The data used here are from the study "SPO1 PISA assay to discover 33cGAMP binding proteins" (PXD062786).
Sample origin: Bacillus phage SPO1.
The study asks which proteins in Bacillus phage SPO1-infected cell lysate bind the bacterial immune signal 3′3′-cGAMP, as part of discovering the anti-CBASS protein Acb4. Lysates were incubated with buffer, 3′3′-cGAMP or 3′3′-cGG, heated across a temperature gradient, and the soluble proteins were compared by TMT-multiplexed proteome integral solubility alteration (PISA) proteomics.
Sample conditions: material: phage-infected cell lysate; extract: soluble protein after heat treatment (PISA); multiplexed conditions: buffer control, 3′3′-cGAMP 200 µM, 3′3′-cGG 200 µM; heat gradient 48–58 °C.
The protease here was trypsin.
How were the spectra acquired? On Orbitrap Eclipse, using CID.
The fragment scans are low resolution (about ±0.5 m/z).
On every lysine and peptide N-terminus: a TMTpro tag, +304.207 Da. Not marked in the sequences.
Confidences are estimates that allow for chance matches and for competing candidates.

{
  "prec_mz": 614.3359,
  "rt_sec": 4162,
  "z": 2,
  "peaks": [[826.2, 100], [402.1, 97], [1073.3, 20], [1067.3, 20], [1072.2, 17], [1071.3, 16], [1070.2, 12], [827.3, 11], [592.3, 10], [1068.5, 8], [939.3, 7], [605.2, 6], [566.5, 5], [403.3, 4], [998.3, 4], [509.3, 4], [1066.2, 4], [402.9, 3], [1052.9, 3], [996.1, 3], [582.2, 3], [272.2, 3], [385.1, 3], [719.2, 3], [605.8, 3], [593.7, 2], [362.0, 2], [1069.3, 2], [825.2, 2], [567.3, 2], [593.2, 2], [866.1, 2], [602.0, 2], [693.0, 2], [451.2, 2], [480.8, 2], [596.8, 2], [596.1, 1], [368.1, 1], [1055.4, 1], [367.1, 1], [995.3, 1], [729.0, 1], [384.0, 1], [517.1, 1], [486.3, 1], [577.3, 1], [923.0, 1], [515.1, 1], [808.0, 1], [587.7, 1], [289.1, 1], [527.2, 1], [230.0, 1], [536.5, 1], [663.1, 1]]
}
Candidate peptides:
* GFTTDIGGR - 99%
Mods: only the fixed ones
Precursor error: -0.6 ppm
Matched intensity: 60%
Bond coverage: 4 of 8
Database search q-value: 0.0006
Peak assignments: 402.1: y4, 719.2: y7, 362.0: b1, 509.3: b2, 826.2: b5, 939.3: b6, 385.1: y4-NH3, 592.3: b3-H2O, 582.2: a3, 605.2: p-H2O(2+), 593.2: b3-H2O iso1, 827.3: b5 iso1